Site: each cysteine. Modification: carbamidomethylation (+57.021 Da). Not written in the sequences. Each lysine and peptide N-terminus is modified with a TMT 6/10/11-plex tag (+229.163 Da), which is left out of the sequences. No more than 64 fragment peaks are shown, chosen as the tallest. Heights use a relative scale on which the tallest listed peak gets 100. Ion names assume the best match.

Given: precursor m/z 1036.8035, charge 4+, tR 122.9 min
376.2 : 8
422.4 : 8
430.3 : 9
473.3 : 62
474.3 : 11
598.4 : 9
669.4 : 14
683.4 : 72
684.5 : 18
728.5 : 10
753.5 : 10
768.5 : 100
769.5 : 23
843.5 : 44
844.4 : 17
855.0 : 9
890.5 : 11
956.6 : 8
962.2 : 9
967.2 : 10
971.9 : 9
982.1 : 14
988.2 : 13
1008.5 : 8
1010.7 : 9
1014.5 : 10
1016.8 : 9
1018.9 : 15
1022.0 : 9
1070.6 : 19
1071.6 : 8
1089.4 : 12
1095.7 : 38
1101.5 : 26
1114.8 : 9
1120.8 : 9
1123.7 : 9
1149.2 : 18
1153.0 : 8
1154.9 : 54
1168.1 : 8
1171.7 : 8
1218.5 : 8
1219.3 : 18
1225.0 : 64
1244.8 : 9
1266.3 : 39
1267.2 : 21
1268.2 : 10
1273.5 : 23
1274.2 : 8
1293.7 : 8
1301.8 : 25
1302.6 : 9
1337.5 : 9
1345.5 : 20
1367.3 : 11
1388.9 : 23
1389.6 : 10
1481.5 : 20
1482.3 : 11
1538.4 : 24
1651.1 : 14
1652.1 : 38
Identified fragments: y1 +K 376.2; y2 +P 473.3; y4 +PL 683.4; y5 +C 843.5; y5++ 422.4; y6 +L 956.6; y7 +N 1070.6; y13++ 855.0; y22++ 1293.7; y23++ +S 1337.5; b2 +TV 430.3; b4 +PA 598.4; b5 +A 669.4; b6 +V 768.5; b18++ 1010.7; b21++ +EDA 1168.1; b22++ +T 1218.5; b25++ +LNL 1388.9; b27++ +NA 1481.5; b20-H2O++ 1123.7; b23-H2O++ 1266.3; y2 isotope 474.3; y4 isotope 684.5; b6 isotope 769.5; y5 isotope 844.4; y7 isotope 1071.6
Proposed sequence: TVPAAVP(ox)GICFLSGGMSEEDATLNLNAINLCPLPK, probability 0.55; alternatively TVPAAVPGICFLSGGM(ox)SEEDATLNLNAINLCPLPK, probability 0.30
These differ only in where the modification sits.
Source protein: Fructose-bisphosphate aldolase B (ALDOB, P05062) | Organism: Homo sapiens

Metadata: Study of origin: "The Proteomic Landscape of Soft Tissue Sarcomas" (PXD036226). The sample was taken from Homo sapiens. Recorded for this sample: material: formalin-fixed paraffin-embedded tumour tissue; clinical group: soft tissue sarcoma; mixed: 10 sarcoma patient samples plus pooled reference; fraction: high-pH fraction 05. Digestion of the proteins employed trypsin. Run on Orbitrap Fusion Lumos, fragmented with CID. Low-resolution MS/MS; allow 0.5 m/z on fragment masses.